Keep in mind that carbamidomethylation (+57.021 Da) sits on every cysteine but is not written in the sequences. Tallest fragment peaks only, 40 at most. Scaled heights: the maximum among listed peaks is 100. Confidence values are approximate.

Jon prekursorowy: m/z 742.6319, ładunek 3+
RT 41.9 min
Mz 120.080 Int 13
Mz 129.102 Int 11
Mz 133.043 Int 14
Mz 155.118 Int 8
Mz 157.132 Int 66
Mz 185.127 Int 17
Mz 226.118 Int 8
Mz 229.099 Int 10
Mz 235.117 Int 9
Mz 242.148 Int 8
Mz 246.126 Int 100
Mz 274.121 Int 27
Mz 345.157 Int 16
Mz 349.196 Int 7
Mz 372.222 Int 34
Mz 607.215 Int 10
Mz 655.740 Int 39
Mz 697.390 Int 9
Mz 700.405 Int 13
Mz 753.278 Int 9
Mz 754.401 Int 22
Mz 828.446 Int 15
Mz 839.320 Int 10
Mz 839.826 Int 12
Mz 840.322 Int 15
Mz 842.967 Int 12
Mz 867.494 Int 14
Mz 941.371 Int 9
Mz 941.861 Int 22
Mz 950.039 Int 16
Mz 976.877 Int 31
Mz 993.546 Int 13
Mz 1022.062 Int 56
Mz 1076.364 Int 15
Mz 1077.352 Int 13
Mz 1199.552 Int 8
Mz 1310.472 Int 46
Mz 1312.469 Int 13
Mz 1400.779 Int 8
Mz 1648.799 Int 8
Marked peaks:
- y(6), 753.278
- y(8) +CY, 1076.364
- y(9)(2+) +H, 607.215
- y(10) +P, 1310.472
- y(10)(2+), 655.740
- y(13)(2+) +YGF, 839.320
- y(15)(2+) +GF, 941.371
- y(16)(2+) +A, 976.877
- b(2) +CL, 274.121
- b(3) +A, 345.157
- a(1), 133.043
- a(2), 246.126
- int. LA-CO, 157.132
- int. LA, 185.127
- int. PH, 235.117
- int. LAG, 242.148
- imm(F), 120.080
- y(13)(2+) isotope, 839.826
- y(13)(2+) 2nd isotope, 840.322
Candidate: CLAGFYGFPHCYGCSCNR
Chance of being right: 90%
Other possibilities: none
Molecular formula: C95H132N28O27S4
Monoisotopic mass: 2224.8700 Da
Bonds covered: 7 of 17
Protein match: Laminin-like protein epi-1 (epi-1, Q21313)
Observed mass: 2224.874 Da
Order taken from the database: C1-L2, G4-F5, Y6-F8, C11-Y12, G13-R18

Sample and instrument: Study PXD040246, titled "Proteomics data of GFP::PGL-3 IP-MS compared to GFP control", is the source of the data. Sample origin: Caenorhabditis elegans. Experimental condition: material: embryos; treatment: heat stress (26 °C); extract: GFP-Trap immunoprecipitation. The peptides result from digestion with trypsin. Instrument: Orbitrap Exploris 480; fragmentation: HCD.